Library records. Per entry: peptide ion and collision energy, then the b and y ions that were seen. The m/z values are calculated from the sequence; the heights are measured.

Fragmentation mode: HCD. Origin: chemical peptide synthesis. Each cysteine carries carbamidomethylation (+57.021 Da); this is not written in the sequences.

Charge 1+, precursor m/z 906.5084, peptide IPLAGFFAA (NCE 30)
817.461 35.79 b8
793.424 55.57 y8
746.424 49.39 b7
599.355 83.94 b6
583.287 14.82 y6
452.287 40.75 b5
395.265 55.57 b4
324.228 43.21 b3
308.160 12.35 y3
211.144 100.00 b2
161.092 4.94 y2

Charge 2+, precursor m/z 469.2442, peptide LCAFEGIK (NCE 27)
824.397 52.98 y7
678.292 2.00 b6
664.366 100.00 y6
593.329 18.01 y5
446.261 7.00 y4
412.702 23.00 y7²⁺
345.159 5.00 b3
317.218 13.00 y3
274.122 36.01 b2
260.197 2.00 y2
147.113 7.00 y1

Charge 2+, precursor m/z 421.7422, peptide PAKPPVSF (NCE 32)
745.424 24.00 y7
677.398 11.00 b7
674.387 18.01 y6
590.366 15.00 b6
546.292 100.00 y5
491.298 5.00 b5
449.239 8.00 y4
394.245 12.00 b4
339.203 5.00 b7²⁺
297.192 18.01 b3
295.687 9.00 b6²⁺
253.118 56.98 y2
246.152 11.00 b5²⁺
197.626 5.00 b4²⁺
169.097 13.00 b2
166.086 77.98 y1